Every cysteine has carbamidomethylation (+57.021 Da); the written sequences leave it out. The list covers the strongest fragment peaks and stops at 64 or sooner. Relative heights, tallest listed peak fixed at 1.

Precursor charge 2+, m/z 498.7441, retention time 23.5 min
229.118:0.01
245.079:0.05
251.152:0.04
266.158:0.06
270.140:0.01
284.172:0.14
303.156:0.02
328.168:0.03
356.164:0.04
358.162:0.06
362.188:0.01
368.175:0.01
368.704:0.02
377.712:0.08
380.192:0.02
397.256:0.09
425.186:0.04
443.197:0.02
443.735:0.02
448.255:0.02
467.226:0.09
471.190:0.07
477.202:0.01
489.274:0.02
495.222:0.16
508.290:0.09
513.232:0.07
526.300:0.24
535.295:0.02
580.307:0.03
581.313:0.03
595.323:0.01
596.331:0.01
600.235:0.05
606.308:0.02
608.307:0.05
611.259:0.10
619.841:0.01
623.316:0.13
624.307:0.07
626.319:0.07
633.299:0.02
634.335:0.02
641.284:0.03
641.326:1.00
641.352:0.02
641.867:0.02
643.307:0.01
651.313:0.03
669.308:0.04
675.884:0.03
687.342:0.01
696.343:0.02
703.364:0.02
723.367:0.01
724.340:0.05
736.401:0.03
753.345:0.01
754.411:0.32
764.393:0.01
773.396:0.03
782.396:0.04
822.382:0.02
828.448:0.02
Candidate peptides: {"[Glu->pyro-Glu]-EMIDELHK": "75%", "none of these": "25%"}
Neutral mass: 995.474 Da
Assignments:
229.118:0.01 [int ID]
245.079:0.05 [int DE]
251.152:0.04 [int LH]
266.158:0.06 [unknown]
270.140:0.01 [unknown]
284.172:0.14 [y2]
303.156:0.02 [unknown]
328.168:0.03 [a3]
356.164:0.04 [b3]
358.162:0.06 [int IDE]
362.188:0.01 [unknown]
368.175:0.01 [unknown]
368.704:0.02 [y6-H2O^2]
377.712:0.08 [y6^2]
380.192:0.02 [int ELH]
397.256:0.09 [y3]
425.186:0.04 [unknown]
443.197:0.02 [a4]
443.735:0.02 [unknown]
448.255:0.02 [unknown]
467.226:0.09 [unknown]
471.190:0.07 [b4]
477.202:0.01 [unknown]
489.274:0.02 [unknown]
495.222:0.16 [int DELH]
508.290:0.09 [y4-H2O]
513.232:0.07 [unknown]
526.300:0.24 [y4]
535.295:0.02 [unknown]
580.307:0.03 [unknown]
581.313:0.03 [unknown]
595.323:0.01 [unknown]
596.331:0.01 [unknown]
600.235:0.05 [b5]
606.308:0.02 [unknown]
608.307:0.05 [unknown]
611.259:0.10 [unknown]
619.841:0.01 [unknown]
623.316:0.13 [y5-H2O]
624.307:0.07 [unknown]
626.319:0.07 [unknown]
633.299:0.02 [unknown]
634.335:0.02 [unknown]
641.284:0.03 [unknown]
641.326:1.00 [y5]
641.352:0.02 [unknown]
641.867:0.02 [unknown]
643.307:0.01 [unknown]
651.313:0.03 [unknown]
669.308:0.04 [unknown]
675.884:0.03 [unknown]
687.342:0.01 [unknown]
696.343:0.02 [unknown]
703.364:0.02 [unknown]
723.367:0.01 [unknown]
724.340:0.05 [unknown]
736.401:0.03 [y6-H2O]
753.345:0.01 [unknown]
754.411:0.32 [y6]
764.393:0.01 [unknown]
773.396:0.03 [unknown]
782.396:0.04 [unknown]
822.382:0.02 [unknown]
828.448:0.02 [unknown]

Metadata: organism=Adineta vaga. Sample details: material: whole animal soluble protein extract. enzyme=trypsin. Spectrometer: timsTOF Pro.